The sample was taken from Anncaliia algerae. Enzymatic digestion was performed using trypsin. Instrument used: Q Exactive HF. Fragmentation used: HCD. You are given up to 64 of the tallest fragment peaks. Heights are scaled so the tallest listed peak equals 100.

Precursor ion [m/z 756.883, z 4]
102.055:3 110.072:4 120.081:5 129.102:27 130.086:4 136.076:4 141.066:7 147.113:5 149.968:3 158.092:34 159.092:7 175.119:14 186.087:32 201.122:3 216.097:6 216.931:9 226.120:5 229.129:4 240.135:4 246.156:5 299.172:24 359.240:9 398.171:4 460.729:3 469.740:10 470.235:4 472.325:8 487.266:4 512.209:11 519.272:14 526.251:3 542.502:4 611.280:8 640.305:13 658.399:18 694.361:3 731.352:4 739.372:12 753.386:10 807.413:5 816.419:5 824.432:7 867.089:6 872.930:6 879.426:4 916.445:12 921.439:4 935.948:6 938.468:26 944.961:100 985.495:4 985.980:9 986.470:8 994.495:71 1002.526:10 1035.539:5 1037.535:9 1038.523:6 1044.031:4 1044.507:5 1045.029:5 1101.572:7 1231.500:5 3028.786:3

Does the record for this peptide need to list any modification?
Nope.

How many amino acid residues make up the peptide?
27 residues.

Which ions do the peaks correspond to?
ion	m/z
y16++	944.961
y17++	994.495
a2	158.092
b2	186.087
b9	938.468
b3	299.172
y5	658.399
b10++	519.272
y1	175.119
y15++	916.445
internal-PQGDN	512.209
y8	1002.526
b9++	469.740
y3	359.240
b10	1037.535
y17-NH3++	985.980
internal-PQGDNV	611.280
y4	472.325
b8	824.432
imm. W	159.092
y14++	872.930
y16-H2O++	935.948
internal-NT	216.097
internal-PQ	226.120
y2	246.156
b9-NH3	921.439
y2-NH3	229.129
y18++	1044.031
b9-H2O++	460.729
imm. E	102.055

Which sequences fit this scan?
NAIKPQGDNVVGSNDLREDNTEWIIAR 99%

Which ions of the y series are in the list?
y1, y2, y3, y4, y5, y8, y14, y15, y16, y17 and y18.

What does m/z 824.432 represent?
It is b8 at m/z 824.432: the first 8 residues (NAIKPQGD), charge 1+.

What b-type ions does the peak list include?
b2, b3, b8, b9 and b10.

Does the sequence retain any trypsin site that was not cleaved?
Missed sites: 1, after R17.